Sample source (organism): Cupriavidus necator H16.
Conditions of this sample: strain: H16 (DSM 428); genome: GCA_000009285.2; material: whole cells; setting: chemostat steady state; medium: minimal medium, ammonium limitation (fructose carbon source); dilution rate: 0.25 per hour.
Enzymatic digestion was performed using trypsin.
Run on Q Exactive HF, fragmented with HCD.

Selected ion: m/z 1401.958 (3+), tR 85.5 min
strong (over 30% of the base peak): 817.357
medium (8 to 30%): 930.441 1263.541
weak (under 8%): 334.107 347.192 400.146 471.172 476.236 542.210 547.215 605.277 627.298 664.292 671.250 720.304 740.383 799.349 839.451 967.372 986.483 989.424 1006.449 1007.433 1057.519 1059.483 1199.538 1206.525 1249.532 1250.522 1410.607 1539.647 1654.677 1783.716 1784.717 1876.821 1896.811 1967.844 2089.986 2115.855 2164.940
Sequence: NESSFVNDLGADSLDTVELVMALEDEFGM[Oxidation]EIPDEEAEK 90%
Share of listed intensity explained: 85% | Bond coverage: 18 of 37 | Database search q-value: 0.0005 | Protein's organism: Cupriavidus necator | Neutral mass: 4202.852 Da | Order not fixed by the main ion series: N1-V6, N7-L9, G10-D12, S13-M21, A36-K38
Ions assigned: 334.11: internal GM[Oxidation]E, 347.19: y3, 400.15: b4-H2O, 471.17: internal PDEE, 476.24: y4, 542.21: internal PDEEA, 547.22: b5-H2O, 605.28: y5, 664.29: b6, 671.25: internal PDEEAE, 720.30: y6, 799.35: y7-H2O, 817.36: y7, 930.44: y8, 989.42: b9-NH3, 1006.45: b9, 1059.48: y9, 1199.54: y11-CH4SO, 1206.53: y10, 1249.53: b12, 1263.54: y11, 1410.61: y12, 1539.65: y13, 1654.68: y14, 1783.72: y15, 1784.72: y15 isotope, 1876.82: b18-NH3, 1896.81: y16, 1967.84: y17